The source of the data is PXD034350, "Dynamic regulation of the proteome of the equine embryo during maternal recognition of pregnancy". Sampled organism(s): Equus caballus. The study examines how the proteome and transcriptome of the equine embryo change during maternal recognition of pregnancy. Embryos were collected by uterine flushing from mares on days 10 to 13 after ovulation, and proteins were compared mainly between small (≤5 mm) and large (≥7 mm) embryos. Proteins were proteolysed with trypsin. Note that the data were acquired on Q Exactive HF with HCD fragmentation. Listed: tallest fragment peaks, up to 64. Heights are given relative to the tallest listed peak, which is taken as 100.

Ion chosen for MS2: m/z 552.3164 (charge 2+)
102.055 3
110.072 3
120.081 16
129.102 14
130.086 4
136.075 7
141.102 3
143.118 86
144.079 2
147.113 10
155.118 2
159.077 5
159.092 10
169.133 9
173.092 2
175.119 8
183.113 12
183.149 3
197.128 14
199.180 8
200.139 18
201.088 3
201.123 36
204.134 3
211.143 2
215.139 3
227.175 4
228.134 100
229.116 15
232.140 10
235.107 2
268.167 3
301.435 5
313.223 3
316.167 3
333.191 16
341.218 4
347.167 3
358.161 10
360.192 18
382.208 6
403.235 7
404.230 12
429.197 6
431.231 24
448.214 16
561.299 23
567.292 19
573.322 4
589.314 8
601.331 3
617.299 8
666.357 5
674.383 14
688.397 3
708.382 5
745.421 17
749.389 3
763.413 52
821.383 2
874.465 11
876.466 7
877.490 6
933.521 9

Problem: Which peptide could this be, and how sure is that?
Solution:
#1 [+57.0215]-IGIPVYAWK [90%]

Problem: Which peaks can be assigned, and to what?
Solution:
y1: 147.113
y2: 333.191
y3: 404.230
y4: 567.292
y5: 666.357
y6: 763.413
y6^2: 382.208
y8: 933.521
b2: 228.134
b3: 341.218
y1-H2O: 129.102
y1-NH3: 130.086
y2-NH3: 316.167
a1: 143.118
a2: 200.139
a3: 313.223
int PV-CO: 169.133
int IP-CO: 183.149
int PV: 197.128
int IP: 211.143
int YA: 235.107
int GIP: 268.167
int PVY: 360.192
int PVYA: 431.231
imm(Y): 136.075
imm(W): 159.092

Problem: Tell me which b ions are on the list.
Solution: b2 and b3.